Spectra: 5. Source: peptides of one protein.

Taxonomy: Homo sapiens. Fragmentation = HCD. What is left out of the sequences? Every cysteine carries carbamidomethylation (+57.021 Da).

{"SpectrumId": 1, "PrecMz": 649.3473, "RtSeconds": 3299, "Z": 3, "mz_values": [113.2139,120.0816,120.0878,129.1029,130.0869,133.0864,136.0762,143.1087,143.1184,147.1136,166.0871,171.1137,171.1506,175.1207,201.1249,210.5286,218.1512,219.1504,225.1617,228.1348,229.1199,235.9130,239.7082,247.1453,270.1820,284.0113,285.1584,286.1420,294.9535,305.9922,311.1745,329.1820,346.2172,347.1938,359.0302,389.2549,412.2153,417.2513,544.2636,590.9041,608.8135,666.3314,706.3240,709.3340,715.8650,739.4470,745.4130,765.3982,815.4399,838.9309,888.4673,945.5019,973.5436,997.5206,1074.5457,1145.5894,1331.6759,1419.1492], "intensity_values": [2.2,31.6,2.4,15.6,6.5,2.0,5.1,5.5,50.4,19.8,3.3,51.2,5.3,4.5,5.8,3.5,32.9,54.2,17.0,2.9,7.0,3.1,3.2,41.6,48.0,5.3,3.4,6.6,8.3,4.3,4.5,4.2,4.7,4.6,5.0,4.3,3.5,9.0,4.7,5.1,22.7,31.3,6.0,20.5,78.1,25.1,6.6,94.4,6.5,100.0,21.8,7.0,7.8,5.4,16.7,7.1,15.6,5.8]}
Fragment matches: y1 +K 147.1136; y2 +A 218.1512; y3 +E 347.1938; y8 945.5019; y9 +E 1074.5457; y10 +A 1145.5894; y11++ +A 608.8135; y12++ +D 666.3314; y13++ +V 715.8650; y14++ +V 765.3982; y15++ +F 838.9309; y16++ +V 888.4673; b2 +GL 171.1137; b3 +V 270.1820; b4 +F 417.2513; y1-H2O 129.1029; y1-NH3 130.0869; y2-NH3 201.1249; y3-H2O 329.1820; a2 143.1184; a4 389.2549; int VF-CO 219.1504; int VF 247.1453; int VDA 286.1420; int VFV 346.2172; immonium F 120.0816
Peptide call: GLVFVVDAAEAERLEEAK (confidence 99%)

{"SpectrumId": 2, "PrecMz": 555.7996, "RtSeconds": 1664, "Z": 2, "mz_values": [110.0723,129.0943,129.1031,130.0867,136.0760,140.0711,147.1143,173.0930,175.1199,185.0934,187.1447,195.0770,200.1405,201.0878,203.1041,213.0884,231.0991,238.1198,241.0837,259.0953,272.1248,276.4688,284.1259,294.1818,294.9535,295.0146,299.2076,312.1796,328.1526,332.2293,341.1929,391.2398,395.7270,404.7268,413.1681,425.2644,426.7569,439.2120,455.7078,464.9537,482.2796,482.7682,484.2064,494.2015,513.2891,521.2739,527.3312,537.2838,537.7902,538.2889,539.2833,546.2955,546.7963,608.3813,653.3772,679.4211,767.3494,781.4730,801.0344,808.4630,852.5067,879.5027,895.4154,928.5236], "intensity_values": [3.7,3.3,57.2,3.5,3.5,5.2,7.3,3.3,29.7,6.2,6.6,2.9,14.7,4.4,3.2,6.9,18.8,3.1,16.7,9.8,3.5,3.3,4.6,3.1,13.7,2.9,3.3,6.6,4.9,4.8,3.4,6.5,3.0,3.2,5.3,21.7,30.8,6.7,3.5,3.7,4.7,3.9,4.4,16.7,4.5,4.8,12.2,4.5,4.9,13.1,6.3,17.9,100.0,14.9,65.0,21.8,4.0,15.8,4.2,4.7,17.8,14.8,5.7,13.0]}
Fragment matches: y1 +R 175.1199; y2 +H 312.1796; y3 +L 425.2644; y5 +VE 653.3772; y6 +K 781.4730; y6++ 391.2398; y7 +A 852.5067; y7++ 426.7569; b2 +EE 259.0953; y4-NH3 537.2838; y8-H2O++ 482.2796; y8-NH3++ 482.7682; b2-H2O 241.0837; b5-H2O 539.2833; a2 231.0991; precursor-H2O++ 546.7963; int EA-CO 173.0930; int AK 200.1405; int EA 201.0878; int AKV 299.2076; immonium H 110.0723
Peptide call: EEAKVELHR (confidence 99%)

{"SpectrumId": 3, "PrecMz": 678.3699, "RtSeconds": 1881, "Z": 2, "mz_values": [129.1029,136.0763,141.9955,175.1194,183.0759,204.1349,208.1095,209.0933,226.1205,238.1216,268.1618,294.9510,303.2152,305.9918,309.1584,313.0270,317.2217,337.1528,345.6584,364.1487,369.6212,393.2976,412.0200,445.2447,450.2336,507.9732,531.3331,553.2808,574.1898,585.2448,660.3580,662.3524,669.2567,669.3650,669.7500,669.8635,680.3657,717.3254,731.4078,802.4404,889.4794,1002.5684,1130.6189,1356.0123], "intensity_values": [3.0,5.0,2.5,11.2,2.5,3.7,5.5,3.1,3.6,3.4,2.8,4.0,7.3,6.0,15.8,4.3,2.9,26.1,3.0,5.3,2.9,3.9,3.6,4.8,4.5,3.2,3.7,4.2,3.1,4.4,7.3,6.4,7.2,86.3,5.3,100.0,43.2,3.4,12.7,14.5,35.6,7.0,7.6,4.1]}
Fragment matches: y1 +R 175.1194; y2 +K 303.2152; y4 +VE 531.3331; y5 +E 660.3580; y6 +A 731.4078; y7 +A 802.4404; y8 +S 889.4794; y8++ 445.2447; y9 +L 1002.5684; y11 +GA 1130.6189; b2 +QP 226.1205; b2-H2O 208.1095; b2-NH3 209.0933; b4-NH3 337.1528; b5-NH3 450.2336; precursor-H2O++ 669.3650; precursor-NH3++ 669.8635
Peptide call: QPGALSAAEVEKR (confidence 99%)

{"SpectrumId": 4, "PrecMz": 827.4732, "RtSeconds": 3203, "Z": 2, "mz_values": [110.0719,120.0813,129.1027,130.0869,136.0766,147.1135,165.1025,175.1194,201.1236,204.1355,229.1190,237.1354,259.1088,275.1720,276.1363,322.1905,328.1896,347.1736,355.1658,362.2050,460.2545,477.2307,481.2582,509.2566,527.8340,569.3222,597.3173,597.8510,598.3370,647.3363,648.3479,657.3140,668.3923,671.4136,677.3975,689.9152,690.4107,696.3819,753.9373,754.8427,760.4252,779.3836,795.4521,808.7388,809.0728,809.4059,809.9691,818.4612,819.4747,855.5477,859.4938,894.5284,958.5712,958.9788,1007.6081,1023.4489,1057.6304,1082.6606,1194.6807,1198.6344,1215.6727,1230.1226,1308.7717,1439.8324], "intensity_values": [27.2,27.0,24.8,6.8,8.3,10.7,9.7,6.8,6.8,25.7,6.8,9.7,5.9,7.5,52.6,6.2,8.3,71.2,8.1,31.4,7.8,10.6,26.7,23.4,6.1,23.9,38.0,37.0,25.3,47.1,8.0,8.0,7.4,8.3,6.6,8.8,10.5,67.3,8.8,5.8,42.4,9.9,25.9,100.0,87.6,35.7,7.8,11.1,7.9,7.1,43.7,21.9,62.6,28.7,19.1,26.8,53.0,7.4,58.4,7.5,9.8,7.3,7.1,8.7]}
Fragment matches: y1 +K 147.1135; y2 +G 204.1355; y3 +A 275.1720; y4 +S 362.2050; y5 +D 477.2307; y7 +GL 647.3363; y8 +I 760.4252; y9 +V 859.4938; y10 +V 958.5712; y11 +V 1057.6304; y12 +H 1194.6807; y12++ 597.8510; y14++ +AL 689.9152; y15++ +Q 753.9373; b2 +FQ 276.1363; b3 +A 347.1736; b4 +L 460.2545; b5 +H 597.3173; b6 +V 696.3819; b7 +V 795.4521; b8 +V 894.5284; b9 +I 1007.6081; y1-H2O 129.1027; y1-NH3 130.0869; b2-NH3 259.1088; a5 569.3222; a6 668.3923; precursor-H2O++ 818.4612; int LD-CO 201.1236; int LD 229.1190; int HV 237.1354; int ALH 322.1905; immonium H 110.0719; immonium F 120.0813; y14++ iso1 690.4107
Peptide call: FQALHVVVIGLDSAGK (confidence 99%)

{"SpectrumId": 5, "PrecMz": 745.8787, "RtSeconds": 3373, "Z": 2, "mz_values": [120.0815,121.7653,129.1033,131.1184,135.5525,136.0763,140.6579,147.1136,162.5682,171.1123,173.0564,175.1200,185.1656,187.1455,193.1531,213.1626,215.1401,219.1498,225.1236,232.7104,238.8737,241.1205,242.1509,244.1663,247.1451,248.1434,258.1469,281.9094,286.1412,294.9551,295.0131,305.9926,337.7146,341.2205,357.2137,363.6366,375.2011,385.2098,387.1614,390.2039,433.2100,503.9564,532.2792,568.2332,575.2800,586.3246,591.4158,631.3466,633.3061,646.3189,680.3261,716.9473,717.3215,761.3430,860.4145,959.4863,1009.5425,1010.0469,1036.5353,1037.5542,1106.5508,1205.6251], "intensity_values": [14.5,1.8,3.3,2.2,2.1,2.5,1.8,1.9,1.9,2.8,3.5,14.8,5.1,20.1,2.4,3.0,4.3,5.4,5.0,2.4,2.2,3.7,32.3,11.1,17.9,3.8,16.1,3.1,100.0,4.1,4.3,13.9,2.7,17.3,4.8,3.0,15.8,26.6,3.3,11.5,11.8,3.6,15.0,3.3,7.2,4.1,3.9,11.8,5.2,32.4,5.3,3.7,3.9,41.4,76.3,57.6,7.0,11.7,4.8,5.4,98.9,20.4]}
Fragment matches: y1 +R 175.1200; y3 +AE 375.2011; y5 +AE 575.2800; y6 +A 646.3189; y7 +D 761.3430; y8 +V 860.4145; y9 +V 959.4863; y10 +F 1106.5508; y11 +V 1205.6251; b2 +DG 173.0564; b3 +L 286.1412; b4 +V 385.2098; b5 +F 532.2792; b6 +V 631.3466; a3 258.1469; a4 357.2137; int GL 171.1123; int LV-CO 185.1656; int LV 213.1626; int VF-CO 219.1498; int VF 247.1451; immonium F 120.0815
Peptide call: DGLVFVVDAAEAER (confidence 99%)

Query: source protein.
ADP-ribosylation factor-like protein 4D (ARL4D, P49703).

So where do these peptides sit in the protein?
FQALHVVVIGLDSAGK (19-34), DGLVFVVDAAEAER (95-108), GLVFVVDAAEAERLEEAK (96-113), EEAKVELHR (110-118), QPGALSAAEVEKR (139-151).

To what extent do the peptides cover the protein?
26% (53 of 201 residues).